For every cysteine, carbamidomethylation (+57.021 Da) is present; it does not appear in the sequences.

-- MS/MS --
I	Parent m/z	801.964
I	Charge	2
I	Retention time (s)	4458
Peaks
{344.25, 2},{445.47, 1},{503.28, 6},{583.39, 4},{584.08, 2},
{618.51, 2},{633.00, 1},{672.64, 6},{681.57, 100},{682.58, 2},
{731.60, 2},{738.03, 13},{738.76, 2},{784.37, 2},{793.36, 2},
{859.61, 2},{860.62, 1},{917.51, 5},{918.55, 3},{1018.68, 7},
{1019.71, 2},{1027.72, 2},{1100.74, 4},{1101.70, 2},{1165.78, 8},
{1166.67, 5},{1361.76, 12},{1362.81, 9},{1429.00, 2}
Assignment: KIPVFTGELDSLKR - firm
Monoisotopic mass: 1601.9141 Da
Explained intensity: 88%
Source protein: Putative ABC transport system substrate-binding protein (HNR31_001954, A0A7W0BY26)
Taxon: Thermaerobacillus caldiproteolyticus
Annotation: y12++ = 681.57, y13++ = 738.03, y12 = 1361.76, y12 M+1 = 1362.81, y10 = 1165.78, y9 = 1018.68, y12-H2O++ = 672.64, y8 = 917.51, y10 M+1 = 1166.67, b10 = 1100.74, y10++ = 583.39, y8 M+1 = 918.55, y9 M+1 = 1019.71, y5 = 618.51, y6 = 731.60, b10 M+1 = 1101.70, b13 = 1429.00

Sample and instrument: The sample originates from Thermaerobacillus caldiproteolyticus. Conditions of this sample: strain: 1A02591; material: culture supernatant (secretome); medium: casein medium (0.3% casein, 0.2% yeast extract, artificial seawater, pH 7.5); time: 12 h growth at 55°C; extract: TCA/acetone precipitated proteins, trypsin digest; genome: JAEILW000000000. Proteolytic enzyme: trypsin. Instrument and fragmentation method: LTQ Orbitrap Elite, CID. Fragments were measured at unit resolution, so match them within 0.5 m/z.